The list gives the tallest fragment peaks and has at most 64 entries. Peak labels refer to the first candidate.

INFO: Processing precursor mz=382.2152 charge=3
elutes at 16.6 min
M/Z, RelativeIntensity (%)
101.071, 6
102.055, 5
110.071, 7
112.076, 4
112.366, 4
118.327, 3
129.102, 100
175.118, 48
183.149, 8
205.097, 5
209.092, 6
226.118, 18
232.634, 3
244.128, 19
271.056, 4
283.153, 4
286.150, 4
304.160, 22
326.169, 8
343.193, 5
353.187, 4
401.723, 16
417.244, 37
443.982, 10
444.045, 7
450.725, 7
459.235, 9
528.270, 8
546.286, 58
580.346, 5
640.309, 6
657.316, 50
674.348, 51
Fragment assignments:
175.118: y1
304.160: y2
417.244: y3
546.286: y4
674.348: y5
401.723: y6++
459.235: y7++
343.193: b3
286.150: y2-H2O
528.270: y4-H2O
657.316: y5-NH3
450.725: y7-NH3++
326.169: b3-NH3
244.128: internal DK
101.071: imm Q
102.055: imm E
Candidate sequences:
#1 KVDKQEIER (prob. 0.99)
Modifications: none
Cleavages seen: 7 of 8
Observed mass: 1143.624 Da

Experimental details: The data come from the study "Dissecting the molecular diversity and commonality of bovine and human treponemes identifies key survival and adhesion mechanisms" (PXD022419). Sample conditions: material: cell pellet. The digest was prepared with trypsin. Instrument for these spectra: Q Exactive.